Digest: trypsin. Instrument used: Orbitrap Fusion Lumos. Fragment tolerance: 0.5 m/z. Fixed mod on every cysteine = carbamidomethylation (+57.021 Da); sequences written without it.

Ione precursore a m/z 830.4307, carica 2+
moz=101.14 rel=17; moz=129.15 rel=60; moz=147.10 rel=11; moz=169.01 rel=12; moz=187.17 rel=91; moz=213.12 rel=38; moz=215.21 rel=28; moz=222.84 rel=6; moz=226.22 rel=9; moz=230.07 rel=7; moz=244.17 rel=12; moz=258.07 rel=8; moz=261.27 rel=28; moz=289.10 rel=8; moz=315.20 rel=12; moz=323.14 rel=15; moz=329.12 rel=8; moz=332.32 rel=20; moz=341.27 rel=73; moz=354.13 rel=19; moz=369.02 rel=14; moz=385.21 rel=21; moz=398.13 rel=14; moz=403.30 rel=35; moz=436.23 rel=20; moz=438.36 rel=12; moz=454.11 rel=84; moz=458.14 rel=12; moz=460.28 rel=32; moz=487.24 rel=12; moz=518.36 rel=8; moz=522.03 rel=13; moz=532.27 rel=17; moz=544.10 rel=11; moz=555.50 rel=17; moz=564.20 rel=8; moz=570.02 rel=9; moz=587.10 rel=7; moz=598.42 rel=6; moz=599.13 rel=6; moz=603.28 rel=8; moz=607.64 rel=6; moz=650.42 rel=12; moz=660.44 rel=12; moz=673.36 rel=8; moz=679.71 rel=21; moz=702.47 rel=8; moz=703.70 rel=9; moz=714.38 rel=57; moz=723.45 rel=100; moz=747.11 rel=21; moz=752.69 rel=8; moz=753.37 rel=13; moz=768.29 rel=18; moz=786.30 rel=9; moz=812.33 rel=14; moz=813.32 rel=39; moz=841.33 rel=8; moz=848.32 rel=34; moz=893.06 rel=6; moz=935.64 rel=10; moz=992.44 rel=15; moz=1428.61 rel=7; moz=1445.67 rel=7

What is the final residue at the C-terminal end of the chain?
Lysine, written K.

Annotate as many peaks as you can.
147.10 is y1; 261.27 is y2; 332.32 is y3; 403.30 is y4; 532.27 is y5; 603.28 is y6; 660.44 is y7; 848.32 is y9; 935.64 is y10; 992.44 is y11; 1445.67 is y15; 723.45 is y15++; 215.21 is b2; 555.50 is b5; 812.33 is b8; 129.15 is y1-H2O; 244.17 is y2-NH3; 315.20 is y3-NH3; 385.21 is y4-H2O; 1428.61 is y15-NH3; 714.38 is y15-H2O++; 650.42 is b6-H2O; 187.17 is a2

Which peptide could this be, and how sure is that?
- TIPDKIGSTSGAEAANK (secure, 99%)

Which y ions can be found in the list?
y1, y2, y3, y4, y5, y6, y7, y9, y10, y11 and y15.

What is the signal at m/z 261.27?
m/z 261.27 is assigned as y2, that is, the last 2 residues (NK), charge 1+.